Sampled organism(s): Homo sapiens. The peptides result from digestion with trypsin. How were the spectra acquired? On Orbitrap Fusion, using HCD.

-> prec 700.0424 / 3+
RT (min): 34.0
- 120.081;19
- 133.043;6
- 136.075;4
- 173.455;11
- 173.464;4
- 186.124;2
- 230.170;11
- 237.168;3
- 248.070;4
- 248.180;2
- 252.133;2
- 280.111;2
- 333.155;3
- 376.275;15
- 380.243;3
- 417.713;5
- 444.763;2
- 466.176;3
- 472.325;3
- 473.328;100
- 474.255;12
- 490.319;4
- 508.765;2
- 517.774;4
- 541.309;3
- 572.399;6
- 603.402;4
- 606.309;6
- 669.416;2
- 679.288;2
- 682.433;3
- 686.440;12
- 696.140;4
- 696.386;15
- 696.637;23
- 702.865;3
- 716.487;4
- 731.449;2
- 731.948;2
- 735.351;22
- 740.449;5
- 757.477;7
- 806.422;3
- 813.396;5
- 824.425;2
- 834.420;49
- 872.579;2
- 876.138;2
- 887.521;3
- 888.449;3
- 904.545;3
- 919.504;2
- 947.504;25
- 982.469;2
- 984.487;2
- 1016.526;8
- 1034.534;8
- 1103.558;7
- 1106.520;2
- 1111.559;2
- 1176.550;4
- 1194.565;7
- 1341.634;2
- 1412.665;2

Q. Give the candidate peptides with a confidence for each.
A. (+229.16)-NFDEVISC(+57.02)FANVPK(+229.16)
Certainty: 0.99

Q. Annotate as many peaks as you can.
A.
* 120.081 = immonium F
* 133.043 = immonium C(cam)
* 230.170 = intact tag
* 237.168 = y2^2
* 248.070 = internal SC(+57.02)
* 333.155 = internal FAN
* 376.275 = y1
* 466.176 = internal SC(+57.02)FA
* 473.328 = y2
* 474.255 = b2-17
* 572.399 = y3
* 606.309 = b3
* 669.416 = y4-17
* 686.440 = y4
* 735.351 = b4
* 740.449 = y5-17
* 757.477 = y5
* 806.422 = a5
* 834.420 = b5
* 887.521 = y6-17
* 904.545 = y6
* 919.504 = a6
* 947.504 = b6
* 1016.526 = b7-18
* 1034.534 = b7
* 1176.550 = b8-18
* 1194.565 = b8
* 1341.634 = b9
* 1412.665 = b10

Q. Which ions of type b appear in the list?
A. b3, b4, b5, b6, b7, b8, b9 and b10.

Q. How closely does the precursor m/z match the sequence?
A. The m/z calculates to 700.0396, so the error is +4.0 ppm.